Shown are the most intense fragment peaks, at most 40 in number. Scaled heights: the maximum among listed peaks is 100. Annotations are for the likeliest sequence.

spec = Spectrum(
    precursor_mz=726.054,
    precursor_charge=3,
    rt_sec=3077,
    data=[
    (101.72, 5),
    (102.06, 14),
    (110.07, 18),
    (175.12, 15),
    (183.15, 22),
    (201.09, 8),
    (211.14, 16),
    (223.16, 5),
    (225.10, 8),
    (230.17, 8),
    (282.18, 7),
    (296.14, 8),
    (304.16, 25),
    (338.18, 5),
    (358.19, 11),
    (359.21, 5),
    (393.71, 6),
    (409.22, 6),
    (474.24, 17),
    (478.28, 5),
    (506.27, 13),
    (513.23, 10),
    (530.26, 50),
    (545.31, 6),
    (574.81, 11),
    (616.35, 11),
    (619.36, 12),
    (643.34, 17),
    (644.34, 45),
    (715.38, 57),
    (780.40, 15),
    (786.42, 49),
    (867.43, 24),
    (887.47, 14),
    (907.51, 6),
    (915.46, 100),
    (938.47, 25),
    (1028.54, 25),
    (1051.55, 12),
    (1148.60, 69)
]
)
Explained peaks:
- 175.12: y1
- 304.16: y2
- 530.26: y4
- 643.34: y5
- 780.40: y6
- 867.43: y7
- 938.47: y8
- 1051.55: y9
- 1148.60: y10
- 574.81: y10^2+
- 359.21: b1
- 474.24: b2
- 644.34: b4
- 715.38: b5
- 786.42: b6
- 915.46: b7
- 1028.54: b8
- 513.23: y4-17
- 616.35: a4
- 887.47: a7
- 183.15: internal IP-28
- 201.09: internal AE
- 211.14: internal IP
- 225.10: internal SH
- 282.18: internal PLA
- 296.14: internal ASH
- 338.18: internal SHI
- 409.22: internal LASH
- 506.27: internal PLASH
- 619.36: internal PLASHI
- 102.06: Imm-E
- 110.07: Imm-H
- 230.17: tag ion
Assignment: [+229.1629]-EDGIAAEIPLASHIPEER - firm
Modifications: a TMT 6/10/11-plex tag on the N-terminus; Intensity explained: 95%; Bonds covered: 15 of 17; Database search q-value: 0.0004; Neutral mass: 2175.140 Da

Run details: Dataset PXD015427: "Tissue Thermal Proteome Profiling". Sampled organism(s): Rattus norvegicus. Proteolysis was carried out with trypsin. MS2 spectra: HCD, acquired on Q Exactive.